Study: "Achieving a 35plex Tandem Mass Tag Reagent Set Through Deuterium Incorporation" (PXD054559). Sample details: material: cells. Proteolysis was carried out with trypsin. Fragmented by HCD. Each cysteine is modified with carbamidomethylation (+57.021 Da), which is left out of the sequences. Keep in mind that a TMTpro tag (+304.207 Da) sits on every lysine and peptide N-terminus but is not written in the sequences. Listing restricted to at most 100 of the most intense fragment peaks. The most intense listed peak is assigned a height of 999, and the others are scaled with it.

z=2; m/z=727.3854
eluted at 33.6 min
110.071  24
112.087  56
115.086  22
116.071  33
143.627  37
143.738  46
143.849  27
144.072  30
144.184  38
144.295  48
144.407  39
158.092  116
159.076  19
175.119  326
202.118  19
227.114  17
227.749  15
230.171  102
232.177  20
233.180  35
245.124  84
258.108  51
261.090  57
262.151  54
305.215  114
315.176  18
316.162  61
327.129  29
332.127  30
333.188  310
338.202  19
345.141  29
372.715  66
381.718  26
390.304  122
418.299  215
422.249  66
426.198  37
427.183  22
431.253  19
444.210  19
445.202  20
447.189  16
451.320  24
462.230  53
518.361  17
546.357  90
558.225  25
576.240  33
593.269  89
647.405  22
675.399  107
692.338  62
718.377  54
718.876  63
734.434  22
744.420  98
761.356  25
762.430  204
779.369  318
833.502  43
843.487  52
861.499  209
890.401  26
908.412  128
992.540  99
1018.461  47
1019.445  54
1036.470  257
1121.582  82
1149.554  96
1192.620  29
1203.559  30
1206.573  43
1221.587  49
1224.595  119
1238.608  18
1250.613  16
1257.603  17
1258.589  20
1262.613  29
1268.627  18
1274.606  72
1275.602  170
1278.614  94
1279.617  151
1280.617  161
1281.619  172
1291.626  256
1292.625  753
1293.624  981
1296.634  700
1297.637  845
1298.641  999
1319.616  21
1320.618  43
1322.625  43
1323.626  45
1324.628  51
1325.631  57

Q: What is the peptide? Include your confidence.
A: LQESVMEASR
Confidence: almost certain

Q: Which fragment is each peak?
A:
175.119 → y1
779.369 → y7
333.188 → y3
1036.470 → y9
418.299 → b1
861.499 → b5
762.430 → b4
908.412 → y8
390.304 → a1
158.092 → y1-17
305.215 → whole tag
675.399 → b3
992.540 → b6
744.420 → b4-18
546.357 → b2
593.269 → y5
245.124 → y2-17
1121.582 → b7
718.876 → prec-17^2+
692.338 → y6
316.162 → y3-17
112.087 → immonium R-17
262.151 → y2
718.377 → prec-18^2+
1019.445 → y9-17
462.230 → y4
843.487 → b5-18
1018.461 → y9-18
833.502 → a5
576.240 → y5-17
332.127 → internal-MEA
1192.620 → b8
1262.613 → b9-17
327.129 → internal-QES-18
345.141 → internal-QES
890.401 → y8-18
761.356 → y7-18
647.405 → a3
734.434 → a4
445.202 → y4-17
444.210 → internal-QESV
315.176 → y3-18
518.361 → a2
447.189 → internal-ESVM

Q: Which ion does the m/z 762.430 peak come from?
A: m/z 762.430 is b4: the first 4 residues (LQES), charge 1+.

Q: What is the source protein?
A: Double-strand-break repair protein rad21 homolog (RAD21, O60216), residues 451 to 460.

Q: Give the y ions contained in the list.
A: y1, y2, y3, y4, y5, y6, y7, y8 and y9.